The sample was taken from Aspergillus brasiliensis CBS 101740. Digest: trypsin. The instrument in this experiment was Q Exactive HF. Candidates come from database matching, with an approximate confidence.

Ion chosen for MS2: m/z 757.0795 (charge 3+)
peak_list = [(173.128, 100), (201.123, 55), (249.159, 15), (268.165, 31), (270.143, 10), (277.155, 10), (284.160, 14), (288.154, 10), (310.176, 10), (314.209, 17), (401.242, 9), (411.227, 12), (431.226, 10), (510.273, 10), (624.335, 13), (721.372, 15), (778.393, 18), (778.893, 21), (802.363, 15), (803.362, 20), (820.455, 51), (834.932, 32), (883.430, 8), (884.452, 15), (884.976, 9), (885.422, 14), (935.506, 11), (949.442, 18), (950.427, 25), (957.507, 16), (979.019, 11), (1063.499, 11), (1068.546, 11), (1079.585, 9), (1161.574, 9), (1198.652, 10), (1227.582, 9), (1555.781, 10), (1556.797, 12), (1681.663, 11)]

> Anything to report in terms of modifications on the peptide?
Modifications to report: none.

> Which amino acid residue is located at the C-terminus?
K, lysine.

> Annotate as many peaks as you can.
| m/z | ion |
|---|---|
| 173.128 | a2 |
| 201.123 | b2 |
| 270.143 | int. STV-H2O |
| 284.160 | y5++ |
| 288.154 | int. STV |
| 310.176 | y2 |
| 314.209 | b3 |
| 401.242 | b4 |
| 411.227 | y3 |
| 624.335 | y6 |
| 721.372 | y13++ |
| 778.393 | y14++ |
| 778.893 | y14++ M+1 |
| 820.455 | y8 |
| 834.932 | y15++ |
| 957.507 | y9 |
| 1068.546 | y10-NH3 |
| 1198.652 | y11 |
| 1555.781 | y14 |
| 1556.797 | y14 M+1 |

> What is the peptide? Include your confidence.
SILSTVINDQLQHPVGGVTYK - 99%

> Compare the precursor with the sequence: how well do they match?
We calculate m/z 757.0777, so the error is +2.3 ppm.